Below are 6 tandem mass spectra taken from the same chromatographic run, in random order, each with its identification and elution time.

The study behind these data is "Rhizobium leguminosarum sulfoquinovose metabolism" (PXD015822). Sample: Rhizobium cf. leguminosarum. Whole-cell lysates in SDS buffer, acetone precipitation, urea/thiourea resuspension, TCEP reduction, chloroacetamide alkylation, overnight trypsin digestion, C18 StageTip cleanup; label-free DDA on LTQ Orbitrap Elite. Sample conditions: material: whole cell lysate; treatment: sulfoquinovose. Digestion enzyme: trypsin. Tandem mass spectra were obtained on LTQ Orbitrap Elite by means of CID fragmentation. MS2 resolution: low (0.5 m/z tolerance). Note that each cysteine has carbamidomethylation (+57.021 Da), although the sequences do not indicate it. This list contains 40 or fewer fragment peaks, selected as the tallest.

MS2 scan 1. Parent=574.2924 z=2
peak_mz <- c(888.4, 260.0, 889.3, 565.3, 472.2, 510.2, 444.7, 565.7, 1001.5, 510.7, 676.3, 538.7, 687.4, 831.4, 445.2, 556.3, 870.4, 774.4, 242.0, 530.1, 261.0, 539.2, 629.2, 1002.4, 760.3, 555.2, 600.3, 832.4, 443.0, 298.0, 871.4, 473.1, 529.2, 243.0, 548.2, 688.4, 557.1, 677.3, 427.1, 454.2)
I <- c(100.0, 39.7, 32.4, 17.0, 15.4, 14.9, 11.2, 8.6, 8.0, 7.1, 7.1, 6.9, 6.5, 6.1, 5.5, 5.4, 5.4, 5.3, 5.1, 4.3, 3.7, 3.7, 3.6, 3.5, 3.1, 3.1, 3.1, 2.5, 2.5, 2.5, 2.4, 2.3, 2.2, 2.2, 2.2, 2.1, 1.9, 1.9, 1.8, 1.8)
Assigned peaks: y4 472.2, y5 +K 600.3, y6 +S 687.4, y7 +S 774.4, y8 +G 831.4, y10²⁺ +MG 510.2, y11²⁺ +G 538.7, b3 +AGM 260.0, b7 548.2, b8 +K 676.3, y4-H2O 454.2, b3-H2O 242.0, b6-H2O 443.0, b7-H2O 530.1, y9²⁺ or b10²⁺ 444.7, y9 or b10 888.4, precursor-H2O²⁺ 565.3, y4 isotope 473.1, b8 isotope 677.3, y6 isotope 688.4, y8 isotope 832.4
Assignment: AGMGGSSKPDLK
Match confidence: 0.99
RT: 18.6 min

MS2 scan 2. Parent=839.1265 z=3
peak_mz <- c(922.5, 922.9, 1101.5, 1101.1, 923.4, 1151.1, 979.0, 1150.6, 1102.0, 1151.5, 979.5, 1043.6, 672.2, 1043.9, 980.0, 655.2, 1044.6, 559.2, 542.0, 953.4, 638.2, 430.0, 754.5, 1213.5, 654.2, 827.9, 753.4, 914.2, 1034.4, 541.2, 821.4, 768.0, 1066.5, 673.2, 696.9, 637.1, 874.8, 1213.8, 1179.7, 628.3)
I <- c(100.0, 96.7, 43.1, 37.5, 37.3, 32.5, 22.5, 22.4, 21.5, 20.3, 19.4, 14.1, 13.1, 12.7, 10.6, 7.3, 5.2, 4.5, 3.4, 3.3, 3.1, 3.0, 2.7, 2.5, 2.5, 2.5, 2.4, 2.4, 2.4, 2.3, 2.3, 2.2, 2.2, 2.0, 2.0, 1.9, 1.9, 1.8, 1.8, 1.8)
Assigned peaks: y6 628.3, y9 +GHM 953.4, y10 +L 1066.5, y11 +L 1179.7, y13²⁺ +NV 696.9, y14²⁺ +L 753.4, y17²⁺ +PQL 922.5, y19²⁺ +EL 1043.6, y20²⁺ +D 1101.5, y21²⁺ +V 1151.1, b4 430.0, b5 +E 559.2, b6 +L 672.2, b5-NH3 542.0, b6-H2O 654.2, b6-NH3 655.2, y18²⁺ or b18-H2O²⁺ 979.0, b6 isotope 673.2
Assignment: TNVDELPQLLNVLLGHMSIVGPR
Match confidence: 0.99
RT: 118.7 min

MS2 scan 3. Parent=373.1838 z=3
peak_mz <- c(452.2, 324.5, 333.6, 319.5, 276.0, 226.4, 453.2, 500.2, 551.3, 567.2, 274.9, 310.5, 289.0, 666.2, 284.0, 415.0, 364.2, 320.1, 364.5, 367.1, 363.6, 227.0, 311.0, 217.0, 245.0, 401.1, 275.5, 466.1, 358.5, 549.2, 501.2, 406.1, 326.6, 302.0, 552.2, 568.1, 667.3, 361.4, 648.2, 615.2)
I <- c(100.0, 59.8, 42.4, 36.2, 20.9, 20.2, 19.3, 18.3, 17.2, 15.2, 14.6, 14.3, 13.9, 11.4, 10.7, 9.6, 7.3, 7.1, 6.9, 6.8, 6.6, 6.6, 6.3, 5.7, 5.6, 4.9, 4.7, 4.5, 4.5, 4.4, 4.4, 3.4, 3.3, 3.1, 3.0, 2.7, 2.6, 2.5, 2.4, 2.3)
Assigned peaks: y2 +NR 289.0, y3 +Y 452.2, y4 +V 551.3, y5²⁺ +T 326.6, b4 367.1, b5 +V 466.1, b6 +T 567.2, b6²⁺ 284.0, b7 +V 666.2, b7²⁺ 333.6, b8²⁺ +Y 415.0, b6-H2O 549.2, b7-H2O²⁺ 324.5, y3 isotope 453.2, y4 isotope 552.2, b6 isotope 568.1, b7 isotope 667.3
Assignment: GGHDVTVYNR
Match confidence: 0.99
RT: 18.9 min

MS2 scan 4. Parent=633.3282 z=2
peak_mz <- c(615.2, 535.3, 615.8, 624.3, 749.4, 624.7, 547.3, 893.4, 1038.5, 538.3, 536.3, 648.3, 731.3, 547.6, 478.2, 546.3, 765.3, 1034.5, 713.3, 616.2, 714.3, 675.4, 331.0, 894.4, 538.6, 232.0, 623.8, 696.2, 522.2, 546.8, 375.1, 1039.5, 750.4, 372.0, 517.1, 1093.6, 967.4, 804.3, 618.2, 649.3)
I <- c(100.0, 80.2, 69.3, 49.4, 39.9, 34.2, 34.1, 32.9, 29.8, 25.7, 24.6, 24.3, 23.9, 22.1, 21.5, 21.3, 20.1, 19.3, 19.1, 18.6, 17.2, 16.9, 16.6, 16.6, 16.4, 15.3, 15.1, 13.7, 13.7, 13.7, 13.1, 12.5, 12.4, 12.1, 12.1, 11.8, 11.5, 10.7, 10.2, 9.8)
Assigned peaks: y2 +GR 232.0, y3 +V 331.0, y4 +F 478.2, y5 +G 535.3, y6 +I 648.3, y7 +T 749.4, y7²⁺ 375.1, y10 +TNE 1093.6, y10²⁺ 547.3, b5 517.1, b6 +T 618.2, b7 +I 731.3, b10 +GFV 1034.5, b7-H2O 713.3, precursor-H2O²⁺ 624.3, y5 isotope 536.3, y6 isotope 649.3, y7 isotope 750.4
Assignment: ATTNETIGFVGR
Match confidence: 0.99
RT: 40.6 min

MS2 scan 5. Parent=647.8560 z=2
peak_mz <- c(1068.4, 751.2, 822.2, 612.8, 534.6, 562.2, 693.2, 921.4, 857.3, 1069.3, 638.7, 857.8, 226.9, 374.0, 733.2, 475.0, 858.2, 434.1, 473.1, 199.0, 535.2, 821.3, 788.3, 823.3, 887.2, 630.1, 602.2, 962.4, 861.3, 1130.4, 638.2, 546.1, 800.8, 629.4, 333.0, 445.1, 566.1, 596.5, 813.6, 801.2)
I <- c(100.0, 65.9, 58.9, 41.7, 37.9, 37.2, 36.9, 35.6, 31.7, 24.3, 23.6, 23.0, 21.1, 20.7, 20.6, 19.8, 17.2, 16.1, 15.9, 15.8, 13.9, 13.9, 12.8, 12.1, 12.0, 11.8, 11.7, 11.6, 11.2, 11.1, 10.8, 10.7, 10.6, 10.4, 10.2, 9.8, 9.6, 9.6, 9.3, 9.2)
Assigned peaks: y3 +SVK 333.0, y4 +T 434.1, y6 +GA 562.2, y7 +M 693.2, y8 +E 822.2, y9 +V 921.4, y10 +F 1068.4, y10²⁺ 534.6, b2 +LI 226.9, b3 +F 374.0, b4 +V 473.1, b5 +E 602.2, b6 +M 733.2, b8 +GA 861.3, b9 +T 962.4, b11-H2O 1130.4, a2 199.0, a4 445.1, precursor-H2O²⁺ 638.7, y8 isotope 823.3, y10 isotope 1069.3
Assignment: LIFVEMGATSVK
Match confidence: 0.90
Next best: LIFVEMSAASVK, probability 0.05
Different peptides fit this precursor.
RT: 70.5 min

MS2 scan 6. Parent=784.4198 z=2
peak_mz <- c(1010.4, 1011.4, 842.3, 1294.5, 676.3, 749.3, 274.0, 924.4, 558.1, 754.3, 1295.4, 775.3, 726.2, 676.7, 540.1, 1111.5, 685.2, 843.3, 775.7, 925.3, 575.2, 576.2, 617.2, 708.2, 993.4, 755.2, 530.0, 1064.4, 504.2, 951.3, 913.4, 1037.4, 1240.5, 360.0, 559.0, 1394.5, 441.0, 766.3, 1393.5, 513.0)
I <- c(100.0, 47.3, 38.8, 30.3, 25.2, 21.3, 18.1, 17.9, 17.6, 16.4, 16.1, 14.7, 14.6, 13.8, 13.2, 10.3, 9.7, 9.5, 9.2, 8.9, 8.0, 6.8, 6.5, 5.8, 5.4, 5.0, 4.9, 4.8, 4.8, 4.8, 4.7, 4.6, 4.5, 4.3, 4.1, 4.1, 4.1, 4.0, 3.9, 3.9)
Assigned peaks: y5 575.2, y8 +PGL 842.3, y9 +A 913.4, y10 +P 1010.4, y11 +T 1111.5, y12 +E 1240.5, y13²⁺ +E 685.2, b5 558.1, b7 +PA 726.2, b14 1393.5, y13-H2O²⁺ 676.3, b5-H2O 540.1, b7-H2O 708.2, a5 530.0, precursor-H2O²⁺ 775.3, b5 isotope 559.0, y8 isotope 843.3, y10 isotope 1011.4, b14 isotope 1394.5
Assignment: VVEETPAPGLSAEIR
Match confidence: 0.99
RT: 52.3 min